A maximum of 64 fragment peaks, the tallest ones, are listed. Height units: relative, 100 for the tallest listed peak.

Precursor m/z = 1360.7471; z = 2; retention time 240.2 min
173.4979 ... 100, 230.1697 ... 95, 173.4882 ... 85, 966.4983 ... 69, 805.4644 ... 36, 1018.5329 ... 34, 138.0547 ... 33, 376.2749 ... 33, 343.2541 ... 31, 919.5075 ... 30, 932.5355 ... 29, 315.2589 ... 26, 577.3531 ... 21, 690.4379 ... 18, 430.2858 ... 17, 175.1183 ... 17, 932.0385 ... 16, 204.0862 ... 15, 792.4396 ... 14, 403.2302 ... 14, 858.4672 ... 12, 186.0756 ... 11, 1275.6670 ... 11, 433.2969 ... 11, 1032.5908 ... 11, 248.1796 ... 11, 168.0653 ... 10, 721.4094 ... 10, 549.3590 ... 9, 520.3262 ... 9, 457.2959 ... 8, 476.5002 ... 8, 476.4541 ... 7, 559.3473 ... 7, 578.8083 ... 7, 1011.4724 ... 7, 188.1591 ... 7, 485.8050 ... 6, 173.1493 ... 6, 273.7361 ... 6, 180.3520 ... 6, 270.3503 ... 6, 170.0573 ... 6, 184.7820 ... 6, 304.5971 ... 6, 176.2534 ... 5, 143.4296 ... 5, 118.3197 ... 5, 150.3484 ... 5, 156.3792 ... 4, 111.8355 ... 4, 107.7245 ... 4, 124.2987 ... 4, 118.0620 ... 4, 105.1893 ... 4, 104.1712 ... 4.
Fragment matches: 376.27 y1 +K(tmt) | 433.30 y2 +G | 520.33 y3 +S | 721.41 y5 +SN | 792.44 y6 +A | 1018.53 y8 +PE | 1275.67 y11 +LGS | 343.25 b1 +(tmt)-I | 430.29 b2 +S | 577.35 b3 +F | 690.44 b4 +I | 805.46 b5 +D | 919.51 b6 +N | 1032.59 b7 +I | 559.35 b3-18 | 315.26 a1 | 549.36 a3 | 230.17 tag ion
Top candidate: (tmt)-ISFIDNIATLQLGSPEASNSGK(tmt) 99%
PTMs: a TMT 6/10/11-plex tag on the N-terminus and a TMT 6/10/11-plex tag on K22
Bond coverage: 14 of 21
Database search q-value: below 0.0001
Precursor neutral mass: 2719.480 Da

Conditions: The sample was prepared from Sus scrofa domesticus. Digestion protease: trypsin. The instrument in this experiment was Orbitrap Fusion; ions were fragmented by HCD.